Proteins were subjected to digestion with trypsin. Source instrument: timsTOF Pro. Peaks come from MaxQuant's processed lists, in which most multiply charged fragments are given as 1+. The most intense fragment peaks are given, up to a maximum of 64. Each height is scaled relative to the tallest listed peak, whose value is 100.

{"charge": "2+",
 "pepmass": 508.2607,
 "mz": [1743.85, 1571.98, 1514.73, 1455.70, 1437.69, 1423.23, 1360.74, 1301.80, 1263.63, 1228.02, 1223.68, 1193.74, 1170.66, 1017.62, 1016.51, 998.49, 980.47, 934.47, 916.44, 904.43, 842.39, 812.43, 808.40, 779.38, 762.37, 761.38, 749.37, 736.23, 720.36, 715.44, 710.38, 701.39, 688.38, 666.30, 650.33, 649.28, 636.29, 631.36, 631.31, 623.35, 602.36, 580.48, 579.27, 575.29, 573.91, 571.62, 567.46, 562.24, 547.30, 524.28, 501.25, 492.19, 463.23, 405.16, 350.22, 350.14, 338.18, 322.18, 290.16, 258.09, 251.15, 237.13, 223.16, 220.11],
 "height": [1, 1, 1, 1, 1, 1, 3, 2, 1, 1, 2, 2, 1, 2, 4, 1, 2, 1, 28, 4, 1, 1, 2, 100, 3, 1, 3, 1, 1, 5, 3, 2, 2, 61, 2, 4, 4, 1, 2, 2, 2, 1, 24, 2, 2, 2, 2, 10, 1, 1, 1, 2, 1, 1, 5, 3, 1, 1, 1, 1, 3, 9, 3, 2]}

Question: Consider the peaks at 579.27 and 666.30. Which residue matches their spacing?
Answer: The spacing comes out at 87.03. That corresponds to serine (S), residue mass 87.03.

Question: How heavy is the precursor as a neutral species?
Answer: The value is 1014.507 Da, the product of (m/z − 1.00728) and 2.

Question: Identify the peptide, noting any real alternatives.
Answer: VHLSPC(+57.02)FR
Confidence: 99%

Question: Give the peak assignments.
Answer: 223.16 [internal-HL-28], 237.13 [b(2)], 251.15 [internal-HL], 258.09 [internal-PC(+57.02)], 322.18 [y(2)], 338.18 [internal-HLS], 350.22 [b(3)], 405.16 [internal-PC(+57.02)F], 492.19 [internal-SPC(+57.02)F], 562.24 [y(4)-17], 579.27 [y(4)], 649.28 [y(5)-17], 666.30 [y(5)], 761.38 [y(6)-18], 779.38 [y(6)], 916.44 [y(7)]